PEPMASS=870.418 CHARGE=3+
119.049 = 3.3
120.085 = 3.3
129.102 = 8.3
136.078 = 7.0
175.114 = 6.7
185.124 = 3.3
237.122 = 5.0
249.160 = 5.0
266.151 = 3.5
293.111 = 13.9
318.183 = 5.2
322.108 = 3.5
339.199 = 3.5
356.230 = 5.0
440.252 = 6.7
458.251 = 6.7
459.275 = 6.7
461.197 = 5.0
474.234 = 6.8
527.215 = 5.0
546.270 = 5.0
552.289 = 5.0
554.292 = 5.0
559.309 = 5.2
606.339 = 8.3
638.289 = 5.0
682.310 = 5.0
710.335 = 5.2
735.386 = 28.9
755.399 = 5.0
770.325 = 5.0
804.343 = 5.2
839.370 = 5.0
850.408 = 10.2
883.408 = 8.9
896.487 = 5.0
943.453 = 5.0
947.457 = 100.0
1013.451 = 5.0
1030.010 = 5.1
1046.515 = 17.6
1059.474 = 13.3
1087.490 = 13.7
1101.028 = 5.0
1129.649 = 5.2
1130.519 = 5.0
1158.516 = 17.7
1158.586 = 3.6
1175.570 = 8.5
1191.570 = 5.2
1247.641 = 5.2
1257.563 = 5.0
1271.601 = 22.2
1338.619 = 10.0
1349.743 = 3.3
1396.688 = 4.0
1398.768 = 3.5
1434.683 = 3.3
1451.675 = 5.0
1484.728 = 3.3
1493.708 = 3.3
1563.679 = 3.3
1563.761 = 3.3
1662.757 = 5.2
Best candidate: VGEDMHTIGFAIYEVPDEFVGQR (confidence 99%)
Molecular formula: C117H173N29O37S
Theoretical neutral mass: 2608.2268 Da
Bonds covered: 12 of 22
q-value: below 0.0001
Protein's organism: Cyprinus carpio
Fragment assignments: 129.10 -> a2; 136.08 -> Y immonium; 293.11 -> internal YE; 318.18 -> internal IGF; 459.28 -> y4; 474.23 -> y8 2+; 606.34 -> y5; 735.39 -> y6; 770.33 -> b7; 850.41 -> y7; 883.41 -> b8; 947.46 -> y8; 1046.52 -> y9; 1087.49 -> b10; 1158.52 -> b11; 1175.57 -> y10; 1271.60 -> b12; 1338.62 -> y11; 1434.68 -> b13; 1662.76 -> b15

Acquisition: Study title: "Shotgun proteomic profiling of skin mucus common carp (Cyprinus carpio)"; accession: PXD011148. This sample is of Cyprinus carpio origin. Sample conditions: material: skin mucus; treatment: non-exposed control; group: non-exposed control. Enzyme: trypsin. The spectra were recorded on TripleTOF 5600.